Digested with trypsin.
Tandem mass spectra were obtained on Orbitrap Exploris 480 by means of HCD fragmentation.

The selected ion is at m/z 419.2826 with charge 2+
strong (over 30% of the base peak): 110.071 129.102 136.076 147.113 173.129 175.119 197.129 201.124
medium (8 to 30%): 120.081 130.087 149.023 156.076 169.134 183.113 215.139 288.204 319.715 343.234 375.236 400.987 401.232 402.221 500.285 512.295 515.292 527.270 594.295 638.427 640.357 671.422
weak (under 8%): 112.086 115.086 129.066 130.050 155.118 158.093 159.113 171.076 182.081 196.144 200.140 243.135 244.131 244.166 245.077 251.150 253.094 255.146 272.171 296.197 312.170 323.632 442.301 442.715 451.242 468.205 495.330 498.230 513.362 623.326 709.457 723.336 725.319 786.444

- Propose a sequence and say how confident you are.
  KAPVVPVK
How sure: probable

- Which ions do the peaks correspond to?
  129.102 (y1-H2O), 130.087 (y1-NH3), 147.113 (y1), 183.113 (b2-NH3), 200.140 (b2), 319.715 (y6^2), 343.234 (y3), 442.301 (y4), 495.330 (b5), 638.427 (y6), 709.457 (y7)

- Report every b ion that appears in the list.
  b2 and b5.